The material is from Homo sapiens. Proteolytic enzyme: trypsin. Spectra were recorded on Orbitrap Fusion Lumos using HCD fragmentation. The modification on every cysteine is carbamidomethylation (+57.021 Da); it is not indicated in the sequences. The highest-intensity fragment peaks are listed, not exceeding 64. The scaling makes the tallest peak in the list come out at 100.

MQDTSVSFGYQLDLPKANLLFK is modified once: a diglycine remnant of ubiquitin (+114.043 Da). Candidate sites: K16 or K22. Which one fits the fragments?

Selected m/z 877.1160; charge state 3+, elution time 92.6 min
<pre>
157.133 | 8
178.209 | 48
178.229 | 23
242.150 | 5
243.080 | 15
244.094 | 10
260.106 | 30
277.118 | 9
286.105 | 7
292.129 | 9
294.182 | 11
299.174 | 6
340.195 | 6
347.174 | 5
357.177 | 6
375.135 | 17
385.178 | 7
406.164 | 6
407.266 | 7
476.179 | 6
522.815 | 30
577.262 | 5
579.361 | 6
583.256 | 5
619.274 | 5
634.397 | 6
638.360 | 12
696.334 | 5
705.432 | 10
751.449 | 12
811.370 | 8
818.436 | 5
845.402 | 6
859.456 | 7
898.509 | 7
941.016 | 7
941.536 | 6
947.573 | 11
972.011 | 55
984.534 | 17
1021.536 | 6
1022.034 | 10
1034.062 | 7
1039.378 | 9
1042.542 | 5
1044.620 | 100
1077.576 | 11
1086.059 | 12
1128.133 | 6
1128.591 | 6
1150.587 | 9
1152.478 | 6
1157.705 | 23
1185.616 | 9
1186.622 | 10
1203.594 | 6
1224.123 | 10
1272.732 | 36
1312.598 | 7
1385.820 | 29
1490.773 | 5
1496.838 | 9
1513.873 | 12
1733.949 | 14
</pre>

The residue carrying it is K16: MQDTSVSFGYQLDLPK(gg)ANLLFK. The ion evidence from y2 at 294.182, y3 at 407.266 and y6 at 705.432 matches a modified K16 and not a modification on K22.

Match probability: 0.99
Labelled peaks: 294.182 (y2) | 407.266 (y3) | 634.397 (y5) | 705.432 (y6) | 947.573 (y7) | 1044.620 (y8) | 522.815 (y8++) | 1157.705 (y9) | 579.361 (y9++) | 1272.732 (y10) | 1385.820 (y11) | 1513.873 (y12) | 1733.949 (y14) | 941.016 (y15++) | 984.534 (y16++) | 1034.062 (y17++) | 1077.576 (y18++) | 1185.616 (y20++) | 260.106 (b2) | 375.135 (b3) | 476.179 (b4) | 1496.838 (y12-NH3) | 243.080 (b2-NH3) | 242.150 (int. QL) | 244.094 (int. QD) | 292.129 (int. YQ) | 299.174 (int. ANL) | 357.177 (int. QLD) | 638.360 (int. PK(gg)ANL) | 751.449 (int. PK(gg)ANLL)